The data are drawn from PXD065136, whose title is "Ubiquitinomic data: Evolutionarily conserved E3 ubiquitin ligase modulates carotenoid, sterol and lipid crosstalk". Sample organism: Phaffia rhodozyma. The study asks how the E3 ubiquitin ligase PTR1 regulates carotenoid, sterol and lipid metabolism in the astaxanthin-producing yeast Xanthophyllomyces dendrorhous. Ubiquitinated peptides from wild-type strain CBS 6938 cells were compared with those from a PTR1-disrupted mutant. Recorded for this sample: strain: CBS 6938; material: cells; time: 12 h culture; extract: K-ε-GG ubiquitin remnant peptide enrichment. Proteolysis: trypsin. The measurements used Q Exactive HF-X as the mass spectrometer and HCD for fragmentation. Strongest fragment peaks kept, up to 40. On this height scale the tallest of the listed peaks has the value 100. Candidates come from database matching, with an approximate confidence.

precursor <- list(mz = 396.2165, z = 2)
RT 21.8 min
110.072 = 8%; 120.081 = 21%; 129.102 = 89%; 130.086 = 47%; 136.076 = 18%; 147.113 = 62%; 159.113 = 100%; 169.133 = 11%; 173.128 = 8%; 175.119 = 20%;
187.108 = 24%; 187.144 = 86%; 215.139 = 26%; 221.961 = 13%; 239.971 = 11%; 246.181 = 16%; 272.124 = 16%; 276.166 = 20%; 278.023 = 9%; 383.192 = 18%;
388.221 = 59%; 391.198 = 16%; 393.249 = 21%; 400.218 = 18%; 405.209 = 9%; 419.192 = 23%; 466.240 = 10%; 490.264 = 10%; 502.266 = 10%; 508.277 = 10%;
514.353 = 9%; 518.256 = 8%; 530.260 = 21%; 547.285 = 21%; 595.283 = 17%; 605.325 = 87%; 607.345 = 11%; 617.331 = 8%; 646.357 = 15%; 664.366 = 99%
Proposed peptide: SVSLETR 95%
Monoisotopic mass: 790.4185 Da
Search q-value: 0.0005
Order not shown by the fragments: S1-V2, S3-L4
Peaks accounted for: 175.119: y1, 276.166: y2, 405.209: y3, 605.325: y5, 187.108: b2, 159.113: a2
Looks chimeric with: KGVDFVK, 2+, precursor 396.73. Ions: 147.113: y1, 246.181: y2, 393.249: y3, 400.218: b4, 508.277: y4, 547.285: b5, 607.345: y5, 646.357: b6, 664.366: y6